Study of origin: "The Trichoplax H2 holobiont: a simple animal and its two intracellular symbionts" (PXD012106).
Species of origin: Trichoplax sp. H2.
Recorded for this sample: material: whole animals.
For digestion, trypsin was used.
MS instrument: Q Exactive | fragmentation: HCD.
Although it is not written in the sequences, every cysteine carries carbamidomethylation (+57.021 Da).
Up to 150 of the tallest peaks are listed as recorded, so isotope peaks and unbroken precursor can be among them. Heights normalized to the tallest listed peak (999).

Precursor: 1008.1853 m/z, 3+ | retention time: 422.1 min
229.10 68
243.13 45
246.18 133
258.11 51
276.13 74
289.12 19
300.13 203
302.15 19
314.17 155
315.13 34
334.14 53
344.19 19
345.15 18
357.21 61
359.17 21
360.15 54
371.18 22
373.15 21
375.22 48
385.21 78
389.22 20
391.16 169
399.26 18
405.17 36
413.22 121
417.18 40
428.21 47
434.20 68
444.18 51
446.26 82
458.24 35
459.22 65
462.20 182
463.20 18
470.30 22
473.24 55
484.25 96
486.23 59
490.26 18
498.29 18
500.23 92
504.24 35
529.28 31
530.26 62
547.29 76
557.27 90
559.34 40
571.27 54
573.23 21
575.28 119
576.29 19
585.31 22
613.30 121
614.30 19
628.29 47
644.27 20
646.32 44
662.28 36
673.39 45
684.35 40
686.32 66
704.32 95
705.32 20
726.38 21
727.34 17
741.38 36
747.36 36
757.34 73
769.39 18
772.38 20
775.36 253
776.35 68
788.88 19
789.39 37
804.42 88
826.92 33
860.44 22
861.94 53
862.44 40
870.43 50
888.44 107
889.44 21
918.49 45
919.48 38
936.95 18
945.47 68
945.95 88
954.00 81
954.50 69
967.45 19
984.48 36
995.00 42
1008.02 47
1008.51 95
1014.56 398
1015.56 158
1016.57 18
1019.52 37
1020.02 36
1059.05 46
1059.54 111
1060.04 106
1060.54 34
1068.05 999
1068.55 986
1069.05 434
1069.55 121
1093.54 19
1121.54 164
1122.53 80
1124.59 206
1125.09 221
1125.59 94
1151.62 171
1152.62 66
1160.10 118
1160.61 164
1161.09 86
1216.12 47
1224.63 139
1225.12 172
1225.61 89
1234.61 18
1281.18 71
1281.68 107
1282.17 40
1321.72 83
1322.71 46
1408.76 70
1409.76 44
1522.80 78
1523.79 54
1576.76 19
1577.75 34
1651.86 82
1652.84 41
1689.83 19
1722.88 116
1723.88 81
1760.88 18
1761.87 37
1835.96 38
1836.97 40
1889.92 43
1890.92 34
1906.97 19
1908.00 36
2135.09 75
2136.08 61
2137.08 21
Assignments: 229.10 is PM internal | 243.13 is LE internal | 246.18 is y2 | 258.11 is ADA internal | 276.13 is b3 | 300.13 is PMA internal | 314.17 is ALE internal | 315.13 is AEN internal | 334.14 is FAD internal | 357.21 is y3-H2O | 359.17 is IMN internal | 373.15 is b4-H2O | 375.22 is y3 | 385.21 is ALEA internal | 391.16 is b4 | 405.17 is FADA internal | 413.22 is AIPM internal | 428.21 is LAEN internal | 434.20 is a5 | 444.18 is b5-H2O | 446.26 is y4 | 462.20 is b5 | 463.20 is b5 13C | 484.25 is PMALA internal | 547.29 is a6 | 557.27 is b6-H2O | 559.34 is y5 | 575.28 is b6 | 576.29 is b6 13C | 613.30 is PMALAE internal | 673.39 is y6 | 686.32 is b7-H2O | 704.32 is b7 | 705.32 is b7 13C | 747.36 is a8 | 757.34 is b8-H2O | 775.36 is b8 | 804.42 is y7 | 860.44 is a9 | 861.94 is y16 2+ | 862.44 is y16 2+ 13C | 870.43 is b9-H2O | 888.44 is b9 | 889.44 is b9 13C | 918.49 is y17 2+ | 954.00 is y18 2+ | 954.50 is y18 2+ 13C | 1014.56 is y9 | 1015.56 is y9 13C | 1016.57 is y9 13C2 | 1019.52 is y19 2+ | 1020.02 is y19 2+ 13C | 1059.05 is y20-H2O 2+ | 1059.54 is y20-NH3 2+ | 1060.04 is y20-NH3 2+ 13C | 1060.54 is y20-NH3 2+ 13C2 | 1068.05 is y20 2+ | 1068.55 is y20 2+ 13C | 1069.05 is y20 2+ 13C2 | 1069.55 is y20 2+ 13C3 | 1124.59 is y21 2+ | 1125.09 is y21 2+ 13C | 1125.59 is y21 2+ 13C2 | 1151.62 is y10 | 1152.62 is y10 13C | 1160.10 is y22 2+ | 1160.61 is y22 2+ 13C | 1216.12 is y23-NH3 2+ | 1224.63 is y23 2+ | 1225.12 is y23 2+ 13C | 1281.18 is y24 2+ | 1281.68 is y24 2+ 13C | 1282.17 is y24 2+ 13C2 | 1321.72 is y12 | 1322.71 is y12 13C | 1408.76 is y13 | 1409.76 is y13 13C | 1522.80 is y14 | 1651.86 is y15 | 1722.88 is y16 | 1723.88 is y16 13C | 1835.96 is y17 | 1836.97 is y17 13C | 2135.09 is y20 | 2136.08 is y20 13C | 2137.08 is y20 13C2
Best hit: GFADALEAIPMALAENSGLHPIMNLAEVK [99%]
Mods: none; Elemental formula: C134H216N34O41S2; Calculated monoisotopic mass: 3021.5304 Da; Error: +1.2 ppm; Explained intensity: 79%; From protein: T-complex protein 1 subunit epsilon (TRIADDRAFT_37252, B3RQ14); Location: 451-479; Precursor neutral mass: 3021.534 Da